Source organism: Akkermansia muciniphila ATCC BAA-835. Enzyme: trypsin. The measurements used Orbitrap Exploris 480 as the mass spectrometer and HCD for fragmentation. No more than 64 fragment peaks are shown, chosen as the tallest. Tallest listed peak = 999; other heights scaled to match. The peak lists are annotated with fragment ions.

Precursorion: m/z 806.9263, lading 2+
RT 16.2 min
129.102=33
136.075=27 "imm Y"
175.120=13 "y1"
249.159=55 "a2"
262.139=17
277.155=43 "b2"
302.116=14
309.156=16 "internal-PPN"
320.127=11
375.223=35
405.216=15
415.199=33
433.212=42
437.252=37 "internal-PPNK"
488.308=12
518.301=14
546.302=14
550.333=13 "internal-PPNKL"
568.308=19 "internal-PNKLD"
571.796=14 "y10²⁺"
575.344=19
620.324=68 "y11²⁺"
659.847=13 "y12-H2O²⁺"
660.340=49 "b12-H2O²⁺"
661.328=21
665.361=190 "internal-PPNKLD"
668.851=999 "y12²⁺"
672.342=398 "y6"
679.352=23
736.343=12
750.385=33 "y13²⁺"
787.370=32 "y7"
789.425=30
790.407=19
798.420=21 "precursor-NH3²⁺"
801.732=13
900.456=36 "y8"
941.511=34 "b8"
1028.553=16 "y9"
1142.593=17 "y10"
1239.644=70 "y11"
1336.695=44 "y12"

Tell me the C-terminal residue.
Arginine (R)

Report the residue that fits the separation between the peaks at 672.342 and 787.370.
The separation is 115.028, consistent with aspartate (D) at residue mass 115.027.

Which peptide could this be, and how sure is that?
LYPPNKLDPGQNTR
Est. probability: 0.99